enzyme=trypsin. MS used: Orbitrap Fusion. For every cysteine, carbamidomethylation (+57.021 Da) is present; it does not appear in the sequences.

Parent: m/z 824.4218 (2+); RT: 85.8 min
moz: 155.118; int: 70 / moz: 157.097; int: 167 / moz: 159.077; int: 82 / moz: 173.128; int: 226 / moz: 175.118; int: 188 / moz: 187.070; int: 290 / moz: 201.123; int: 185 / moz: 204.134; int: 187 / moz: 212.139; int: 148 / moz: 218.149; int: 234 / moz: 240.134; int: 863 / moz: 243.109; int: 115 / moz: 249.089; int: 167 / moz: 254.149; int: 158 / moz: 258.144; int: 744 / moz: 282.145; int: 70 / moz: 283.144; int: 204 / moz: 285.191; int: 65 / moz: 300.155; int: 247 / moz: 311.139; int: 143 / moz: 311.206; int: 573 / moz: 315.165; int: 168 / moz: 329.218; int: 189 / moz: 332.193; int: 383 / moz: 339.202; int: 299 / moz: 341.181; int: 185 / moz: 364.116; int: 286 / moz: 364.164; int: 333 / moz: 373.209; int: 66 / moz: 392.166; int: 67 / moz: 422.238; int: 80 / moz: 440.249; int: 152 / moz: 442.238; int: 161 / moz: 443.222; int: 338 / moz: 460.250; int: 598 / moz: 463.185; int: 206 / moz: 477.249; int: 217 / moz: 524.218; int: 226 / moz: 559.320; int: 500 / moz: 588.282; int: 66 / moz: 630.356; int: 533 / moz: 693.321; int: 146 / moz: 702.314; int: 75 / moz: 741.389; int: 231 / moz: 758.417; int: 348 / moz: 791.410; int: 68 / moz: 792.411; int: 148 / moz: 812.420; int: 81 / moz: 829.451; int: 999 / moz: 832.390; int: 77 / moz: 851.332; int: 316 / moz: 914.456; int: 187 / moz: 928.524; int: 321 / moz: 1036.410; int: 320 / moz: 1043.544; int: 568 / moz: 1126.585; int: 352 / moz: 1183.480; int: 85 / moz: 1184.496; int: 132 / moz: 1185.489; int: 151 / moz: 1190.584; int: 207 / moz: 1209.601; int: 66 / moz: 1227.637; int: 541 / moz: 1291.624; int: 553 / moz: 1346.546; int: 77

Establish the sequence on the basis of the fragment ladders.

In neutral form, the 2+ precursor at m/z 824.4218 has a mass of 1646.829 Da.

y-ion series, C-terminus onward, starting at 19.018 (water plus a proton):
y2 218.149: +199.131 = tentatively A + K, order unknown
y3 332.193: +114.044 = N
y4 460.250: +128.057 = Q
y5 559.320: +99.070 = V
y6 630.356: +71.036 = A
y7 758.417: +128.061 = Q
y8 829.451: +71.034 = A
y9 928.524: +99.073 = V
y10 1043.544: +115.020 = D
y11 1190.584: +147.040 = M(+15.99)
y12 1291.624: +101.040 = T
The whole peptide (MH+) lies 356.21 above the last y ion, matching a gap that this step does not resolve

Start at 1.007 (a proton) and follow the b series from the N-terminus:
b 157.097: +156.090 = tentatively R, or G + V, order unknown
b 258.144: +101.047 = T

Given the precursor mass, the b ion at 258.144 and the y ion at 1291.624 break bonds that are 99.08 apart: V

Sequence with mass gaps: [156.090 Da]TVTM[Oxidation]DVAQAVQN[199.131 Da].

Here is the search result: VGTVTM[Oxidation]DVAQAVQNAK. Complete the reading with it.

The gap of 156.090 is VG, calculated 156.090.
The gap of 199.131 is AK, calculated 199.132.
The peptide's calculated mass is 1646.830 Da.

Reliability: high
What each peak is:
829.451: y8+
240.134: b3-H2O+
258.144: b3+
460.250: y4+
1043.544: y10+
1291.624: y12+
1227.637: y12-CH4SO+
630.356: y6+
559.320: y5+
332.193: y3+
1126.585: y11-CH4SO+
758.417: y7+
443.222: y4-NH3+
928.524: y9+
339.202: b4-H2O+
364.116: internal TM[Oxidation]D
218.149: y2+
741.389: y7-NH3+
1190.584: y11+
463.185: internal VTM[Oxidation]D
201.123: y2-NH3+
315.165: y3-NH3+
249.089: internal TM[Oxidation]
157.097: b2+
442.238: y4-H2O+
440.249: b5-H2O+
243.109: internal QN
159.077: internal GT
812.420: y8-NH3+
702.314: b7-H2O+